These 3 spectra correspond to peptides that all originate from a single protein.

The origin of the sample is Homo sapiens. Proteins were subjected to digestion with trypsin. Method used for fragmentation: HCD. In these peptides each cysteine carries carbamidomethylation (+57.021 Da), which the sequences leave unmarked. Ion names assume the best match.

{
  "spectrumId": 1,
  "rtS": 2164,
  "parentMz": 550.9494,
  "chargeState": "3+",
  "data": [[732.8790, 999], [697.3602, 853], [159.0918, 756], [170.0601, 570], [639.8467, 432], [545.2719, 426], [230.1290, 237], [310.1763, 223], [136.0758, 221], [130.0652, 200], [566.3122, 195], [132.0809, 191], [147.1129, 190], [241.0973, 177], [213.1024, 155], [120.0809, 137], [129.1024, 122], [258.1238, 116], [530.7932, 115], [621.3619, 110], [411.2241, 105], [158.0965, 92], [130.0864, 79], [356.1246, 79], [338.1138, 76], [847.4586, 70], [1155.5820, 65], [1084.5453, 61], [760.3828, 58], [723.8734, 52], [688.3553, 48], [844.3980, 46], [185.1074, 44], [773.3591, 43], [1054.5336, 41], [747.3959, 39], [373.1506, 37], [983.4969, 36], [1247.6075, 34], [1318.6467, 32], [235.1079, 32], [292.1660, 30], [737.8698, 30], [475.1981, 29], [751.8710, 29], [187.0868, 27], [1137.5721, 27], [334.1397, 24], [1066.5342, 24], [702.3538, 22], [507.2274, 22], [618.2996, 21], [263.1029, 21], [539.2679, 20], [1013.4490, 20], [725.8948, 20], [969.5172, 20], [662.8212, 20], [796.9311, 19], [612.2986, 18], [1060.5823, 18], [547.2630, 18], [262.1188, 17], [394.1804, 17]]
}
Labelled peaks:
- 147.1129: y(1)
- 310.1763: y(2)
- 411.2241: y(3)
- 621.3619: y(5)
- 847.4586: y(7)
- 1060.5823: y(9)
- 530.7932: y(9)++
- 566.3122: y(10)++
- 639.8467: y(11)++
- 697.3602: y(12)++
- 732.8790: y(13)++
- 258.1238: b(2)
- 373.1506: b(3)
- 129.1024: y(1)-H2O
- 130.0864: y(1)-NH3
- 292.1660: y(2)-H2O
- 688.3553: y(12)-H2O++
- 723.8734: y(13)-H2O++
- 394.1804: b(7)-NH3++
- 1013.4490: b(9)-NH3
- 507.2274: b(9)-NH3++
- 612.2986: b(11)-NH3++
- 662.8212: b(12)-NH3++
- 230.1290: a(2)
- 545.2719: precursor-NH3+++
- 235.1079: internal DF-CO
- 263.1029: internal DF
- 334.1397: internal ADF
- 120.0809: imm F
- 136.0758: imm Y
- 159.0918: imm W
Candidate peptides:
1. WADFAGRPEPLTYK (very high, 99%)

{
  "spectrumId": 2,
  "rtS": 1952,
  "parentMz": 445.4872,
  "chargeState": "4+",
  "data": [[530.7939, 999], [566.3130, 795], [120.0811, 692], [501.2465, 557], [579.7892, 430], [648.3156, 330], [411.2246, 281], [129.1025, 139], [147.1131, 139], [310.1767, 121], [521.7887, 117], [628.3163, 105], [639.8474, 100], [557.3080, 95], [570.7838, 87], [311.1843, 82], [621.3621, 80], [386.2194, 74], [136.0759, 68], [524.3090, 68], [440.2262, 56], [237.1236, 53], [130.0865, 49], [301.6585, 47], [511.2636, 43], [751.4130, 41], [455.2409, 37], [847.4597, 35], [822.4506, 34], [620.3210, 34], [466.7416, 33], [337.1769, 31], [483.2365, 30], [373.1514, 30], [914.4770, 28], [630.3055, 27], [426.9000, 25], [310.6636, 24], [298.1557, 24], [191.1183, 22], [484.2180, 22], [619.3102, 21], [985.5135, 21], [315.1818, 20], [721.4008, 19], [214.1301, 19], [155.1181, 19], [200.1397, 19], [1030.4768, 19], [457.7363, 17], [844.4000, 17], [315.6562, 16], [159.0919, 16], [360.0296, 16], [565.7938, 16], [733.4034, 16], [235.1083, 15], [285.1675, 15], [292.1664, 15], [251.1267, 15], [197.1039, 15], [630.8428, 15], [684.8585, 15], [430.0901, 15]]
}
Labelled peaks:
- 147.1131: y(1)
- 310.1767: y(2)
- 411.2246: y(3)
- 524.3090: y(4)
- 621.3621: y(5)
- 311.1843: y(5)++
- 847.4597: y(7)
- 530.7939: y(9)++
- 566.3130: y(10)++
- 639.8474: y(11)++
- 426.9000: y(11)+++
- 315.1818: b(2)
- 386.2194: b(3)
- 501.2465: b(4)
- 251.1267: b(4)++
- 648.3156: b(5)
- 466.7416: b(8)++
- 579.7892: b(10)++
- 628.3163: b(11)++
- 684.8585: b(12)++
- 129.1025: y(1)-H2O
- 130.0865: y(1)-NH3
- 292.1664: y(2)-H2O
- 521.7887: y(9)-H2O++
- 557.3080: y(10)-H2O++
- 630.8428: y(11)-H2O++
- 298.1557: b(2)-NH3
- 483.2365: b(4)-H2O
- 484.2180: b(4)-NH3
- 630.3055: b(5)-H2O
- 315.6562: b(5)-H2O++
- 457.7363: b(8)-H2O++
- 570.7838: b(10)-H2O++
- 619.3102: b(11)-H2O++
- 620.3210: a(5)
- 214.1301: internal GR
- 285.1675: internal AGR
- 373.1514: internal WAD
- 440.2262: internal GRPE
- 120.0811: imm F
- 136.0759: imm Y
- 159.0919: imm W
Candidate peptides:
1. KWADFAGRPEPLTYK (very high, 99%)

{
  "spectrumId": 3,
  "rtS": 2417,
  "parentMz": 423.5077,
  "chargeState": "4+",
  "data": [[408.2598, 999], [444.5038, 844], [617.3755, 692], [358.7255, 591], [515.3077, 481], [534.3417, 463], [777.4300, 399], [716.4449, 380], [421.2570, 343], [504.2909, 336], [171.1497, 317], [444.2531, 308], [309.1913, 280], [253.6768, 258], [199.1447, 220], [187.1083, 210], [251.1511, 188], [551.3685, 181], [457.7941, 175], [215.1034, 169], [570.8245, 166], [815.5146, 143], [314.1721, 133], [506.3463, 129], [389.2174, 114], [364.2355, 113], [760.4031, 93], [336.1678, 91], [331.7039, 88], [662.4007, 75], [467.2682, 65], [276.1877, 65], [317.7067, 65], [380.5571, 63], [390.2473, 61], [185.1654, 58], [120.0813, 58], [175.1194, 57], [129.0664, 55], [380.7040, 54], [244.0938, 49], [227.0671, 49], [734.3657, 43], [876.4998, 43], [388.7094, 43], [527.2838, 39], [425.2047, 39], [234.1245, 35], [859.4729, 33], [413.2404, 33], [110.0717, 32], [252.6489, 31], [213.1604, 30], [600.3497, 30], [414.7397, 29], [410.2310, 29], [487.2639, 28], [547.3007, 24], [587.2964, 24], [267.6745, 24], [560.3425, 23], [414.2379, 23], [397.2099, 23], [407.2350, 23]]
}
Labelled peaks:
- 175.1194: y(1)
- 390.2473: y(3)
- 504.2909: y(4)
- 252.6489: y(4)++
- 617.3755: y(5)
- 309.1913: y(5)++
- 716.4449: y(6)
- 358.7255: y(6)++
- 815.5146: y(7)
- 408.2598: y(7)++
- 457.7941: y(8)++
- 515.3077: y(9)++
- 251.1511: b(2)
- 364.2355: b(3)
- 421.2570: b(4)
- 534.3417: b(5)
- 267.6745: b(5)++
- 662.4007: b(6)
- 331.7039: b(6)++
- 777.4300: b(7)
- 389.2174: b(7)++
- 876.4998: b(8)
- 487.2639: y(4)-NH3
- 600.3497: y(5)-NH3
- 570.8245: y(10)-NH3++
- 760.4031: b(7)-NH3
- 380.7040: b(7)-NH3++
- 859.4729: b(8)-NH3
- 506.3463: a(5)
- 171.1497: internal VV-CO
- 185.1654: internal VL-CO
- 187.1083: internal DV-CO
- 199.1447: internal VV
- 213.1604: internal VL
- 215.1034: internal DV
- 244.0938: internal QD
- 314.1721: internal DVV
- 413.2404: internal DVVV
- 414.2379: internal VLNS
- 110.0717: imm H
Candidate peptides:
1. LHLGLQDVVVLNSKR (very high, 99%)

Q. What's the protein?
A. Steroid 21-hydroxylase (CYP21A2, P08686).

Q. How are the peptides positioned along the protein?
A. LHLGLQDVVVLNSKR (62-76), KWADFAGRPEPLTYK (85-99), WADFAGRPEPLTYK (86-99).

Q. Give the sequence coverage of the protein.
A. Coverage 6% (30/495 residues).